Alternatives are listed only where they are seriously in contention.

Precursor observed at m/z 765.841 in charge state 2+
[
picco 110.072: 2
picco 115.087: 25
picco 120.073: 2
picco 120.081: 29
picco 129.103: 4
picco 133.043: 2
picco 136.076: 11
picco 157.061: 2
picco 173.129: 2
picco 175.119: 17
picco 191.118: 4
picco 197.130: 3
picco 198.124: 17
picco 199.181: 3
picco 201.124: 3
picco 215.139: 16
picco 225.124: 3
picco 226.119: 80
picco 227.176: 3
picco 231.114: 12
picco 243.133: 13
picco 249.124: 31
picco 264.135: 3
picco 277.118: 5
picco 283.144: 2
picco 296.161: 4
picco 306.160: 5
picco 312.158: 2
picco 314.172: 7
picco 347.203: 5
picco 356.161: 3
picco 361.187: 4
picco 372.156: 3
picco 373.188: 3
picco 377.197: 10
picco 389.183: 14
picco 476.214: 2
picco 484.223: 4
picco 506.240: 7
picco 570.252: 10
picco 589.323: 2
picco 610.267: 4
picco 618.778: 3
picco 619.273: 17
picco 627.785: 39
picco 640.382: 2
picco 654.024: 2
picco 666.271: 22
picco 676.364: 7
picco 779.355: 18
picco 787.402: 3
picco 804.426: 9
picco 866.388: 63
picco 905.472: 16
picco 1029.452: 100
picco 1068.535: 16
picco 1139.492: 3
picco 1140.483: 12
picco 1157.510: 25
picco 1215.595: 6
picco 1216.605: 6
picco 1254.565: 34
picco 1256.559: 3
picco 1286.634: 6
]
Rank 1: EFPQYSLC[Carbamidomethyl]EAMR - high, 99%
Modified residues: carbamidomethylation on C8 | Theoretical neutral mass: 1529.6643 Da | Explained intensity: 74% | Backbone bonds with an ion: 10 of 11
Peak labels: {"y1+": 175.119, "y2+": 306.160, "y3+": 377.197, "y4+": 506.240, "y5+": 666.271, "y6+": 779.355, "y7+": 866.388, "y8+": 1029.452, "y9+": 1157.510, "y10+": 1254.565, "y10++": 627.785, "b2+": 277.118, "y9-H2O+": 1139.492, "y9-NH3+": 1140.483, "y9-H2O++": 570.252, "y10-H2O++": 618.778, "y10-NH3++": 619.273, "b3-H2O+": 356.161, "b4-H2O+": 484.223, "a2+": 249.124, "SL-CO internal": 173.129, "PQ-CO internal": 198.124, "SL internal": 201.124, "PQ internal": 226.119, "FPQ internal": 373.188, "PQY internal": 389.183, "PQYS internal": 476.214, "imm. F": 120.081, "imm. C(cam)": 133.043, "imm. Y": 136.076}

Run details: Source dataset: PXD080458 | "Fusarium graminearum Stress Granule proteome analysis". Sample from Fusarium graminearum. The proteins were cleaved with trypsin. Analysis was carried out on Q Exactive.